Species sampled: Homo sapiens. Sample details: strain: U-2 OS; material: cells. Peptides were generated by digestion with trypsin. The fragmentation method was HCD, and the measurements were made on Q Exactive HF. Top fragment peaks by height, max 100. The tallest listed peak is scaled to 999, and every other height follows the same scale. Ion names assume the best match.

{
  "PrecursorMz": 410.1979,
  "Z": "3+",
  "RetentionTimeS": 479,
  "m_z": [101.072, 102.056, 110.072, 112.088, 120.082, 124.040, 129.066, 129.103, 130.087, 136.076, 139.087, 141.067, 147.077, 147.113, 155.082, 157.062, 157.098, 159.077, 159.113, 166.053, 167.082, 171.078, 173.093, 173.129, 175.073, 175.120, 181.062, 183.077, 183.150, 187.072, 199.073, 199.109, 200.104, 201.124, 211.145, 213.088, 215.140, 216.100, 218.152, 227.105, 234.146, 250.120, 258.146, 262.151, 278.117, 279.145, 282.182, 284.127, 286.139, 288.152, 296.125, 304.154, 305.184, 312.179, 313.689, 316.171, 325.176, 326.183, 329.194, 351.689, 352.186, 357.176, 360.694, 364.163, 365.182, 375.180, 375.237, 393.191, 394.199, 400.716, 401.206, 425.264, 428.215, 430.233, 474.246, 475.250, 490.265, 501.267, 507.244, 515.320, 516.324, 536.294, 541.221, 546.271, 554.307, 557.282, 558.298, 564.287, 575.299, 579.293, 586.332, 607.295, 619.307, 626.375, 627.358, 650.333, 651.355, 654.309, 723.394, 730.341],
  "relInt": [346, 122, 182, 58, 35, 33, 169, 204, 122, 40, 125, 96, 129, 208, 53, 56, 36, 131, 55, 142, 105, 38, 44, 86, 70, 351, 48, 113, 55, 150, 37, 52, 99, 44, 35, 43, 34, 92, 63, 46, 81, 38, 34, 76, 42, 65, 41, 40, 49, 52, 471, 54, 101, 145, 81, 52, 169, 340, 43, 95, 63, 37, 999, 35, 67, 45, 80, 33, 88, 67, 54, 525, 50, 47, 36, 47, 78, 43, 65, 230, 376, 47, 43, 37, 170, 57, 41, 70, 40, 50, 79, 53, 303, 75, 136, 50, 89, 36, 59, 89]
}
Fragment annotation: b3-NH3 296.13, y1 175.12, imm. H 110.07, imm. E 102.06, b2 216.10, y7++ 394.20, y6-CH4SO 586.33, y9++ 507.24, y7-CH4SO 723.39, imm. R-NH3 112.09, y6 650.33, y5 579.29, y9-CH4SO++ 475.25, y3-H2O 375.18, y3-CH4SO 329.19, b2-NH3 199.07, y3 393.19
Potential peptides:
1) TNPEHASVAM(+15.99)R [favoured]
Neutral mass: 1227.572 Da